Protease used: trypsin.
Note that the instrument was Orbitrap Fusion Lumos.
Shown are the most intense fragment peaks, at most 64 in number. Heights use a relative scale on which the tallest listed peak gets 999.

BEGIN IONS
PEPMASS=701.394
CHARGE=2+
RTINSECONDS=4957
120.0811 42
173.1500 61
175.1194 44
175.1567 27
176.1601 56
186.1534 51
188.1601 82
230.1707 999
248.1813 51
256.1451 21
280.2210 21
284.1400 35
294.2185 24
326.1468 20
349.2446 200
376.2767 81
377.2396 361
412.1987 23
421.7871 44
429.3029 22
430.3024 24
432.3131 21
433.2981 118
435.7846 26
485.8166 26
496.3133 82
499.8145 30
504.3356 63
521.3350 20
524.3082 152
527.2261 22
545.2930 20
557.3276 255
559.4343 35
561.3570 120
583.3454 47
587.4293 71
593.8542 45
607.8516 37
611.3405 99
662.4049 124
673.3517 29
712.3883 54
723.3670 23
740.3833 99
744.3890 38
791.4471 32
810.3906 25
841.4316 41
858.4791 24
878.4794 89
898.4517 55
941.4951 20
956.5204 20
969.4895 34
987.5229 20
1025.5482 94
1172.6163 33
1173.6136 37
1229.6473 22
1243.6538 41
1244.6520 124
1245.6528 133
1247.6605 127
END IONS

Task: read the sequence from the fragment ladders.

In neutral form, the 2+ precursor at m/z 701.394 has a mass of 1400.773 Da.

Series: y; read from: C-terminus; start: water plus a proton (19.018):
y1 376.2767: +357.2589 = K(+229.16)
y2 433.2981: +57.0214 = G
y3 504.3356: +71.0375 = A
y4 561.3570: +57.0214 = G
y5 662.4049: +101.0479 = T
y6 791.4471: +129.0422 = E
y7 878.4794: +87.0323 = S
y8 1025.5482: +147.0688 = F
Last y -> MH+ (whole peptide): 376.23 = F with the terminal +229.16

b series from the N-terminal end, starting value H+ (1.007):
b1 377.2396: +376.2323 = F with the terminal +229.16
b2 524.3082: +147.0686 = F
b3 611.3405: +87.0323 = S
b4 740.3833: +129.0428 = E
b5 841.4316: +101.0483 = T
b6 898.4517: +57.0201 = G
b7 969.4895: +71.0378 = A
What is left from the last b ion to MH+ less water: 414.28 = possibly G + K(+229.16) (order not shown)

With a calculated mass of 1400.771 Da, [+229.1629]-FFSETGAGK[+229.1629] is the matched peptide.

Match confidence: firm, 99%
Labelled peaks: 376.2767 (y1), 433.2981 (y2), 504.3356 (y3), 561.3570 (y4), 662.4049 (y5), 791.4471 (y6), 878.4794 (y7), 1025.5482 (y8), 377.2396 (b1), 524.3082 (b2), 611.3405 (b3), 740.3833 (b4), 841.4316 (b5), 898.4517 (b6), 969.4895 (b7), 349.2446 (a1), 496.3133 (a2), 583.3454 (a3), 712.3883 (a4), 941.4951 (a7), 120.0811 (imm(F)), 230.1707 (whole tag)